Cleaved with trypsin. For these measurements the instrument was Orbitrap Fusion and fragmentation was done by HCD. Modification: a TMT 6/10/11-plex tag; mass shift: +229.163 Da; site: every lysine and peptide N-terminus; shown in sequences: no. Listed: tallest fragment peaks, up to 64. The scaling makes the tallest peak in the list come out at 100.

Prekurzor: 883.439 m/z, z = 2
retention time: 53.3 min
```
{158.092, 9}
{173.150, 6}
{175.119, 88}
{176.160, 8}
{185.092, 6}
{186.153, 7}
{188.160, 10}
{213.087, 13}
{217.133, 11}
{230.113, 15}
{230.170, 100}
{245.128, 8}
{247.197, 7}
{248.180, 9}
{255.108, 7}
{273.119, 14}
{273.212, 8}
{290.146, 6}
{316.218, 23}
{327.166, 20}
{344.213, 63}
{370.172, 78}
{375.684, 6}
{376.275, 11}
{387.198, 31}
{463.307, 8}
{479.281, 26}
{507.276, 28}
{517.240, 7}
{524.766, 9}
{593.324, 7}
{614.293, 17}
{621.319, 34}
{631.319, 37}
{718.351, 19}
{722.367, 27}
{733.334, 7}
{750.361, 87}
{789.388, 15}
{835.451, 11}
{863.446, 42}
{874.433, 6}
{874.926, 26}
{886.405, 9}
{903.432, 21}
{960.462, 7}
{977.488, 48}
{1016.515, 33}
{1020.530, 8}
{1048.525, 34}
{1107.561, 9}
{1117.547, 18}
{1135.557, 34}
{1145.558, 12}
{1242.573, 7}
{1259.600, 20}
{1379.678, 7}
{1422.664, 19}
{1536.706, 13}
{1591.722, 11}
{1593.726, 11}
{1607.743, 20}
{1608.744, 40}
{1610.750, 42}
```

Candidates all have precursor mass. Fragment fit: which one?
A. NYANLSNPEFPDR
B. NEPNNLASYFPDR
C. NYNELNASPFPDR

Answer: C
Looking at matched b and y ions, we get 8 for A, 6 for B and 20 for C.

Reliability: 99%
Interpreted peaks: 230.170: whole tag; 175.119: y1; 750.361: b4; 370.172: y3-NH3; 344.213: b1; 977.488: b6; 863.446: b5; 631.319: y5; 1135.557: b8; 1048.525: b7; 621.319: b3; 1016.515: y9; 387.198: y3; 507.276: b2; 722.367: a4; 479.281: a2; 874.926: p-NH3++; 316.218: a1; 903.432: y8; 1259.600: y11; 718.351: y6; 1422.664: y12; 1117.547: b8-H2O; 614.293: y5-NH3; 789.388: y7; 273.119: y2-NH3; 213.087: internal PD; 1145.558: y10; 217.133: internal PF-CO; 835.451: a5; 886.405: y8-NH3; 158.092: y1-NH3; 1107.561: a8; 245.128: internal PF; 1020.530: a7; 960.462: b6-NH3; 1242.573: y11-NH3; 517.240: y4-NH3; 593.324: a3; 733.334: b4-NH3; 1379.678: b10; 874.433: p-H2O++; 185.092: internal SP; 290.146: y2